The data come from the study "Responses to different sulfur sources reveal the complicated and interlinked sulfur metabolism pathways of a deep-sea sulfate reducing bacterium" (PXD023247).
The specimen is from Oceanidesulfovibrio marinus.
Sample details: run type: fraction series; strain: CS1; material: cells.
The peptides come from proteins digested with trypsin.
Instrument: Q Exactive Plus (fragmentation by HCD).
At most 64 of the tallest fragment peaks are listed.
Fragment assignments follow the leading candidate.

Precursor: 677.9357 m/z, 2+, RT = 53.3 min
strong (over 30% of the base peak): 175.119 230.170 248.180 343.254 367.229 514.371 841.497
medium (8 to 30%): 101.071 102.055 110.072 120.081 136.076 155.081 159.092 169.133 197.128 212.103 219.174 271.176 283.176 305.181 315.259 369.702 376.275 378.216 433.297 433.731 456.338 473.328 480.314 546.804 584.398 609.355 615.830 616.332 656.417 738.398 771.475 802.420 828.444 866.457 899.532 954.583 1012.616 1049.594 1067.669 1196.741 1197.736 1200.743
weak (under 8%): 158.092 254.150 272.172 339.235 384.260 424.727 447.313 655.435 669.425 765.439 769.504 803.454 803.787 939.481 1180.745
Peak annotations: 175.119 -> y1 +R; 514.371 -> y4 +ILI; 771.475 -> y7 +AAD; 899.532 -> y8 +Q; 1012.616 -> y9 +L; 343.254 -> b1 +[+229.1629]-I; 456.338 -> b2 +L; 584.398 -> b3 +Q; 655.435 -> b4 +A; 841.497 -> b6 +AD; 954.583 -> b7 +I; 1067.669 -> b8 +L; 1180.745 -> b9 +I; 158.092 -> y1-NH3; 271.176 -> y2-NH3; 384.260 -> y3-NH3; 315.259 -> a1; 669.425 -> precursor-NH3++; 101.071 -> imm Q; 230.170 -> tag ion
Top candidate: [+229.1629]-ILQAADILIR 0.99
Modifications: a TMT 6/10/11-plex tag on the N-terminus
Molecular formula: C59[13C]4H112N15[15N]O16
Calculated mass: 1353.8547 Da
Backbone bonds with an ion: 8 of 9
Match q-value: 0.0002
Observed mass: 1353.857 Da
Residues whose order the peaks leave open: A5-D6